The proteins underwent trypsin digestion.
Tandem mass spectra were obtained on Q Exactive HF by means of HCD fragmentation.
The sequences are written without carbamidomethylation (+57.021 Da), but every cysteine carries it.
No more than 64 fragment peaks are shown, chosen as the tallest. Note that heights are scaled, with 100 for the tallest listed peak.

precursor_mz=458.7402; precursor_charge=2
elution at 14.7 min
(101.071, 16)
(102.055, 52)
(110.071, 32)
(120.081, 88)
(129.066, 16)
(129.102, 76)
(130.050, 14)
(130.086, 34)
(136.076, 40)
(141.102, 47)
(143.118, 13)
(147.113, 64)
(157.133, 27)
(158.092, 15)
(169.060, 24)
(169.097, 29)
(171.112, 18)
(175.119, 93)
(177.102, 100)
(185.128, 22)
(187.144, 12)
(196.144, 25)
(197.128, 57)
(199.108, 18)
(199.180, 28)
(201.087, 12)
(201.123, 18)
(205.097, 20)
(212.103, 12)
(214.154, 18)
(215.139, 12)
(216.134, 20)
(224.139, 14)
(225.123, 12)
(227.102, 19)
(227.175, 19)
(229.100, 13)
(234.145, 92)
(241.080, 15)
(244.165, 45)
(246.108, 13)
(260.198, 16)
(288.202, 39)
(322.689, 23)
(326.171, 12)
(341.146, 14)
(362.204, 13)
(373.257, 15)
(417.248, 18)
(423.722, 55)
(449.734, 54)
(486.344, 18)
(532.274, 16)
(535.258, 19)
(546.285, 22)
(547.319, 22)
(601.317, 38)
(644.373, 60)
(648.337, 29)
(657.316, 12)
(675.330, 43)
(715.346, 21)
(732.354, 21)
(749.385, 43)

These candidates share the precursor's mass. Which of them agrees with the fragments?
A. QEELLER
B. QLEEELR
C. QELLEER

B
How many b and y ions match? 2 for A, 5 for B and 2 for C.

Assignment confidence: 99%
Assigned peaks: y1 (175.119), y2 (288.202), y3 (417.248), y4 (546.285), y5 (675.330), y1-NH3 (158.092), y5-H2O (657.316), b2-H2O (224.139), b2-NH3 (225.123), a1 (101.071), a2 (214.154), p-H2O++ (449.734), Imm-E (102.055)